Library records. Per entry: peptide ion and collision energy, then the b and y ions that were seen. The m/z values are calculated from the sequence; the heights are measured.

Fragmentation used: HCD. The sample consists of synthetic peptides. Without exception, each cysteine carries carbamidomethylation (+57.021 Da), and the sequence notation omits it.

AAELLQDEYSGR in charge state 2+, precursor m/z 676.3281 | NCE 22
143.08	28 b(2)
175.12	3 y(1)
232.14	15 y(2)
272.12	70 b(3)
319.17	28 y(3)
385.21	76 b(4)
427.69	4 y(7)++
482.24	22 y(4)
484.23	8 y(8)++
498.29	62 b(5)
540.77	13 y(9)++
605.29	30 y(10)++
611.28	19 y(5)
626.35	18 b(6)
640.81	5 y(11)++
726.31	59 y(6)
741.38	6 b(7)
854.36	100 y(7)
870.42	5 b(8)
967.45	61 y(8)
1033.48	4 b(9)
1080.53	20 y(9)
1120.52	2 b(10)
1209.57	4 y(10)

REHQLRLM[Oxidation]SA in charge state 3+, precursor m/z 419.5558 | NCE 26
177.09	35 y(2)
212.11	24 b(3)++
276.14	37 b(4)++
286.15	12 b(2)
324.12	2 y(3)
332.68	5 b(5)++
410.73	28 b(6)++
417.73	5 y(7)++
423.21	69 b(3)
437.21	2 y(4)
467.27	21 b(7)++
486.26	2 y(8)++
540.79	100 b(8)++
551.27	8 b(4)
584.31	51 b(9)++
593.31	41 y(5)
664.35	2 b(5)
706.39	32 y(6)
834.45	15 y(7)

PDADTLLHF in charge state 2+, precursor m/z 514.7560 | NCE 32
166.09	5 y(1)
213.09	45 b(2)
284.12	16 b(3)
303.15	100 y(2)
399.15	26 b(4)
416.23	17 y(3)
432.22	6 b(8)++
500.20	8 b(5)
529.31	5 y(4)
613.28	18 b(6)
630.36	12 y(5)
726.37	8 b(7)
745.39	9 y(6)
816.43	22 y(7)
931.45	36 y(8)

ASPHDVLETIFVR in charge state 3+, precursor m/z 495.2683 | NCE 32
159.08	8 b(2)
175.12	18 y(1)
254.61	1 b(5)++
267.67	3 y(4)++
274.19	16 y(2)
304.15	2 b(6)++
360.69	1 b(7)++
393.19	3 b(4)
421.26	100 y(3)
425.21	2 b(8)++
508.22	13 b(5)
534.34	35 y(4)
607.28	28 b(6)
614.84	6 y(10)++
635.39	53 y(5)
663.36	4 y(11)++
720.37	14 b(7)
764.43	24 y(6)
849.41	8 b(8)
877.51	4 y(7)
950.46	5 b(9)
976.58	2 y(8)
1091.61	4 y(9)

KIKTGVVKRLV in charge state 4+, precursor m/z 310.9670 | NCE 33
118.09	9 y(1)
231.17	4 y(2)
236.17	2 b(4)++
242.19	18 b(2)
258.19	9 y(4)++
307.72	29 y(5)++
357.26	9 y(6)++
363.75	4 b(7)++
371.59	4 y(10)+++
385.77	40 y(7)++
387.27	40 y(3)
427.79	9 b(8)++
436.29	33 y(8)++
471.33	9 b(4)
500.34	24 y(9)++
515.37	100 y(4)
614.43	69 y(5)
713.50	7 y(6)
726.49	2 b(7)
770.52	18 y(7)
871.57	13 y(8)

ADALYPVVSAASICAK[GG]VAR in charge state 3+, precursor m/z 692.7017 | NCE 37
175.12	15 y(1)
187.07	44 b(2)
246.16	7 y(2)
258.11	100 b(3)
294.18	2 y(4)++
345.22	8 y(3)
371.19	19 b(4)
409.72	3 y(6)++
534.26	3 b(5)
545.30	3 y(9)++
587.36	9 y(4)
624.33	2 y(11)++
658.40	17 y(5)
818.43	52 y(6)
829.45	2 b(8)
931.51	23 y(7)
1018.55	52 y(8)
1089.58	47 y(9)
1160.62	27 y(10)
1247.65	67 y(11)
1346.72	42 y(12)
1445.79	8 y(13)

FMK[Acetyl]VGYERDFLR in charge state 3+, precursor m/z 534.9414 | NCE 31
175.12	5 y(1)
279.12	3 b(2)
353.70	2 y(5)++
435.27	6 y(3)
449.22	8 b(3)
499.76	2 y(7)++
528.27	29 y(8)++
577.80	45 y(9)++
662.85	100 y(10)++
728.37	50 y(11)++

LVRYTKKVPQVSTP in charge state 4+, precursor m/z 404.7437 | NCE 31
116.07	100 y(1)
213.16	2 b(2)
297.19	1 b(7)+++
362.57	1 b(9)+++
369.26	4 b(3)
381.24	1 b(6)++
405.25	4 b(10)+++
438.27	3 b(11)+++
445.28	4 b(7)++
467.29	2 b(12)+++
494.82	13 b(8)++
532.32	1 b(4)
542.82	1 y(10)++
543.35	3 b(9)++
607.37	20 b(10)++
633.37	10 b(5)
656.91	4 b(11)++
700.42	2 b(12)++
761.47	7 b(6)
889.56	3 b(7)
988.63	5 b(8)

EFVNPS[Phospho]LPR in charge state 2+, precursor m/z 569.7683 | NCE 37
175.12	45 y(1)
272.17	64 y(2)
277.12	100 b(2)
325.16	57 y(5)++
376.19	9 b(3)
385.26	36 y(3)
552.25	10 y(4)
862.42	6 y(7)

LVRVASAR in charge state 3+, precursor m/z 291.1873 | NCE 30
175.12	19 y(1)
185.13	3 b(3)++
246.16	4 y(2)
330.20	22 y(6)++
333.19	14 y(3)
369.26	5 b(3)
379.74	100 y(7)++
404.23	16 y(4)
503.29	25 y(5)

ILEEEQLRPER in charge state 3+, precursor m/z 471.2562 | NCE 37
175.12	38 y(1)
227.18	9 b(2)
279.16	2 y(4)++
304.16	1 y(2)
335.70	3 y(5)++
399.73	17 y(6)++
401.21	40 y(3)
464.25	24 y(7)++
528.78	37 y(8)++
557.32	2 y(4)
593.30	100 y(9)++
649.84	79 y(10)++
670.40	1 y(5)

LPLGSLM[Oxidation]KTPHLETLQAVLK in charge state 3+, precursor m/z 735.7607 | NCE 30
147.11	50 y(1)
211.14	100 b(2)
260.20	45 y(2)
324.23	23 b(3)
359.27	7 y(3)
430.30	9 y(4)
558.36	5 y(5)
576.34	27 y(10)++
596.33	11 b(11)++
624.87	25 y(11)++
652.87	7 b(12)++
671.45	7 y(6)
717.39	12 b(13)++
739.44	11 y(13)++
767.92	7 b(14)++
772.49	18 y(7)
812.96	7 y(14)++
824.46	21 b(15)++
856.50	7 b(8)
888.49	29 b(16)++
901.54	50 y(8)
913.02	18 y(16)++
924.01	37 b(17)++
941.53	87 y(17)++
957.54	9 b(9)
973.54	37 b(18)++
998.07	50 y(18)++
1014.62	48 y(9)
1046.60	9 y(19)++
1151.68	7 y(10)
1248.73	37 y(11)

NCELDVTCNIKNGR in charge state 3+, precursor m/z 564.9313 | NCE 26
175.12	5 y(1)
232.14	2 y(2)
275.08	42 b(2)
346.18	6 y(3)
404.12	17 b(3)
431.22	8 y(7)++
474.28	9 y(4)
481.75	30 y(8)++
517.21	3 b(4)
531.28	38 y(9)++
587.36	2 y(5)
588.79	83 y(10)++
645.34	100 y(11)++
709.86	99 y(12)++
789.87	7 y(13)++
861.44	6 y(7)
962.48	9 y(8)